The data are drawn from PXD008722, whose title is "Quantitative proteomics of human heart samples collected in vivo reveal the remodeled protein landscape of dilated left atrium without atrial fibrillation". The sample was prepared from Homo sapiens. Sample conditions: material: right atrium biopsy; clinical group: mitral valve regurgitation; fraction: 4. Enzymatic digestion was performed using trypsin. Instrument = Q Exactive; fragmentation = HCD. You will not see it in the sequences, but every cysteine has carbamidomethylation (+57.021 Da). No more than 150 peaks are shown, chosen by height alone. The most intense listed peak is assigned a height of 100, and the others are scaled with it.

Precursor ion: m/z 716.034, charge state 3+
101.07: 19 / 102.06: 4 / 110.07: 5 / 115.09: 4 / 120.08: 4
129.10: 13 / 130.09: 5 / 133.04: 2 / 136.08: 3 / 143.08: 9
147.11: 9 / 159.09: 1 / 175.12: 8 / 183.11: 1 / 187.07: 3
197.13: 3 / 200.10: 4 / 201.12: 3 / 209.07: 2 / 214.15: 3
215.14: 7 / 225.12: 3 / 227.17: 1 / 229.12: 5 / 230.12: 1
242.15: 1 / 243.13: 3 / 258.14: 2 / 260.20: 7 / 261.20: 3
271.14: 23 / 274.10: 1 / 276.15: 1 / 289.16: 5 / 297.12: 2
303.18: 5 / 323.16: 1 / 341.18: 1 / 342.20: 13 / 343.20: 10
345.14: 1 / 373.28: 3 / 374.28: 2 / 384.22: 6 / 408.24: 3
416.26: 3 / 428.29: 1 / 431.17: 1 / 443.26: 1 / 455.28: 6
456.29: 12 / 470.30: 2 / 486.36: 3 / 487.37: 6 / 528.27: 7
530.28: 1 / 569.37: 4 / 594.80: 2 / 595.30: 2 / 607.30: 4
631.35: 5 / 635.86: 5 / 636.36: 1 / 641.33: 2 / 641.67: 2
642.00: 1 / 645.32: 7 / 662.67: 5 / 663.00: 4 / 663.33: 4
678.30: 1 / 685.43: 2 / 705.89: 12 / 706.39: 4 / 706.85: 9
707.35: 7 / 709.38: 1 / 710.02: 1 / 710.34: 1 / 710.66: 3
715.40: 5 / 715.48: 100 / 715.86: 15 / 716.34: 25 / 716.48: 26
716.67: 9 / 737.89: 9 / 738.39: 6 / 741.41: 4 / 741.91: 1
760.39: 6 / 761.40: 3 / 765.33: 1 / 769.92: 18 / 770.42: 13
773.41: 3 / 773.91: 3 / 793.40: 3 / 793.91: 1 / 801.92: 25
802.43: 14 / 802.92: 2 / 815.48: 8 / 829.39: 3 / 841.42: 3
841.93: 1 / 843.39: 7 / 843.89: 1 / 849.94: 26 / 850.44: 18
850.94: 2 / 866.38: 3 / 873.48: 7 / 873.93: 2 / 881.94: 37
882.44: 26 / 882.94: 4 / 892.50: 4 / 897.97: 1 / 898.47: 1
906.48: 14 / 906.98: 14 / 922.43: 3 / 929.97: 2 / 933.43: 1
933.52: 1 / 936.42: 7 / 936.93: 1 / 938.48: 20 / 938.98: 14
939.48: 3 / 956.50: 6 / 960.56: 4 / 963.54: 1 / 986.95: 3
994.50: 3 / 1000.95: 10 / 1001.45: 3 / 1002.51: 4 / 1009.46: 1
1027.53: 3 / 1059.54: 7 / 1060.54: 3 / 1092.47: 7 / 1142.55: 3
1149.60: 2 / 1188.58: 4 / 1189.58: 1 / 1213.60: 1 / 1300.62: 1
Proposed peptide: AAQLCGAGM[Oxidation]AAVVDKIRENR - firm
Modifications: oxidation on M9
Formula: C87H152N30O29S2
Monoisotopic mass: 2145.0783 Da
Bonds covered: 11 of 19
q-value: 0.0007
Protein match: Hexokinase-1 (HK1, P19367)
Location: 830-849
Interpreted peaks: imm(Q) = 101.07 | imm(E) = 102.06 | a_2 = 115.09 | imm(C(cam)) = 133.04 | b_2 = 143.08 | y_1 = 175.12 | int(AAV) = 242.15 | b_3 = 271.14 | y_2 = 289.16 | b_4 = 384.22 | y_6^2 = 408.24 | y_11^2 = 635.86 | y_11^2+i = 636.36 | y_13-CH4SO^2 = 705.89 | y_13-CH4SO^2+i = 706.39 | y_12^2 = 709.38 | y_13^2 = 737.89 | y_13^2+i = 738.39 | y_14-CH4SO^2 = 741.41 | y_14-CH4SO^2+i = 741.91 | y_15-CH4SO^2 = 769.92 | y_15-CH4SO^2+i = 770.42 | y_14^2 = 773.41 | y_14^2+i = 773.91 | y_15-NH3^2 = 793.40 | y_15-NH3^2+i = 793.91 | y_15^2 = 801.92 | y_15^2+i = 802.43 | y_15^2+2i = 802.92 | y_6 = 815.48 | y_16-CH4SO^2 = 849.94 | y_16-CH4SO^2+i = 850.44 | y_16-CH4SO^2+2i = 850.94 | y_16^2 = 881.94 | y_16^2+i = 882.44 | y_16^2+2i = 882.94 | y_17-CH4SO^2 = 906.48 | y_17-CH4SO^2+i = 906.98 | y_17-NH3^2 = 929.97 | y_17^2 = 938.48 | y_17^2+i = 938.98 | y_17^2+2i = 939.48 | y_18^2 = 1002.51